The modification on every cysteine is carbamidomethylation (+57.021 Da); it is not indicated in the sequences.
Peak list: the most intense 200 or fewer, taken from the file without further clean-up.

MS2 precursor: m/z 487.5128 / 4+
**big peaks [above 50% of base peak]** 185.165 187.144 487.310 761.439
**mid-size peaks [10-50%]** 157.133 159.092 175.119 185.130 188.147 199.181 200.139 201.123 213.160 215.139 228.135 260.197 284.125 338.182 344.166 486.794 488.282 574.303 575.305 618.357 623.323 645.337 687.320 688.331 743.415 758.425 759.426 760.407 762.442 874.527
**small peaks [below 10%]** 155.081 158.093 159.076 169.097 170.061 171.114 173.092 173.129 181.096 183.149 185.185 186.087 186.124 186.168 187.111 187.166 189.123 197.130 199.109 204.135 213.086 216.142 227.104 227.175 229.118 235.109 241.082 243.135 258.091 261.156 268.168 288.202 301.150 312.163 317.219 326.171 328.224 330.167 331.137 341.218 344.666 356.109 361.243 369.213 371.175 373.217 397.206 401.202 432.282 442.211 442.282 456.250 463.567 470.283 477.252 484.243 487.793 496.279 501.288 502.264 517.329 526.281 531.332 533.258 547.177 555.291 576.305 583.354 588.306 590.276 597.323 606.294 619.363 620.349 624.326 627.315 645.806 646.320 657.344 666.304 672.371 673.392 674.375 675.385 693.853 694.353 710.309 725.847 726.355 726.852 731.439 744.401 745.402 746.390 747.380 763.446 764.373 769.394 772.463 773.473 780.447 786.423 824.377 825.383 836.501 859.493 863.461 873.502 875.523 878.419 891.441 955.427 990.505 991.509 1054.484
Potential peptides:
* LALAKPDAIVMHPGPM[Oxidation]NR (confidence 99%)
PTMs: oxidation on M16
Chemical formula: C85H143N25O23S2
Cleavages seen: 10 of 17
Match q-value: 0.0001
From protein: Aspartate carbamoyltransferase catalytic subunit (pyrB, Q1LJR3)
Residues: 267-284
Protein's organism: Cupriavidus metallidurans
Measured neutral mass: 1946.022 Da
Assignments: 157.133 = a2 | 175.119 = y1 | 687.320 = y6 | 185.130 = b2 | 623.323 = y6-CH4SO | 344.166 = y6²⁺ | 484.243 = y13³⁺ | 624.326 = y6-CH4SO 13C | 725.847 = y13²⁺ | 693.853 = y13-CH4SO²⁺ | 158.093 = y1-NH3 | 312.163 = y6-CH4SO²⁺ | 344.666 = y6²⁺ 13C | 1054.484 = y9 | 533.258 = y4 | 955.427 = y8 | 825.383 = y7 13C | 824.377 = y7 | 780.447 = b8 | 588.306 = y16³⁺ | 694.353 = y13-CH4SO²⁺ 13C | 590.276 = y5
Probably co-isolated: TLLAPCLGK/2 at m/z 486.78, with 204.135 = y2 | 215.139 = b2 | 317.219 = y3 | 328.224 = b3 | 574.303 = y5 | 645.337 = y6 | 758.425 = y7

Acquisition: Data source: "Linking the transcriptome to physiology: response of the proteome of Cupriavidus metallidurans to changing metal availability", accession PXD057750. Sample species: Cupriavidus metallidurans CH34. Experimental condition: medium: Tris-buffered mineral salt medium with sodium gluconate. Proteolysis was carried out with trypsin. Measured on Orbitrap Exploris 480 (HCD).